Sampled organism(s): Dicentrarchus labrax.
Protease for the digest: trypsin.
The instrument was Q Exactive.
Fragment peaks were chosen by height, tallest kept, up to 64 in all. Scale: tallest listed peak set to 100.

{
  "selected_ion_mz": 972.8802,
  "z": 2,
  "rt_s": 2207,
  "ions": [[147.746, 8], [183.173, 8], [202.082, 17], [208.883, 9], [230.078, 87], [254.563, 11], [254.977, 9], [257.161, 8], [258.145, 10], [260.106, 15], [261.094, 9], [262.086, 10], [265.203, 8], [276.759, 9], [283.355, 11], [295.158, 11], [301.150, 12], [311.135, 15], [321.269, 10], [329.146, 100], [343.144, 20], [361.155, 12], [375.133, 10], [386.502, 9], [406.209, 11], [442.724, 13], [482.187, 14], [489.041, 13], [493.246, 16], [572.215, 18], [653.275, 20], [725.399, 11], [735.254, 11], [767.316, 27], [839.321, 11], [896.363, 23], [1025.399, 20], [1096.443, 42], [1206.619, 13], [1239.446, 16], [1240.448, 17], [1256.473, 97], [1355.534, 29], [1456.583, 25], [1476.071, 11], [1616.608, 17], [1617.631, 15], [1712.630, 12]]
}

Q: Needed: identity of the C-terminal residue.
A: That is lysine (K).

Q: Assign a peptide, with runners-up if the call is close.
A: NDVC(+57.02)TVC(+57.02)AEENC(+57.02)SMQK (prob. 99%)

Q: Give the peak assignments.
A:
a2 202.082
b2 230.078
y2-18 257.161
y2-17 258.145
internal VC(+57.02) 260.106
internal C(+57.02)T 262.086
a3 301.150
b3-18 311.135
b3 329.146
internal VC(+57.02)T-18 343.144
internal VC(+57.02)T 361.155
internal DVC(+57.02) 375.133
y3 406.209
y4 493.246
b5-18 572.215
y5 653.275
y6 767.316
y7 896.363
y8 1025.399
y9 1096.443
y10-17 1239.446
y10-17 isotope 1240.448
y10 1256.473
y11 1355.534
y12 1456.583
y13 1616.608

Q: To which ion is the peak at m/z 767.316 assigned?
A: The ion observed at m/z 767.316 is y6. It represents the last 6 residues (NCSMQK), charge 1+.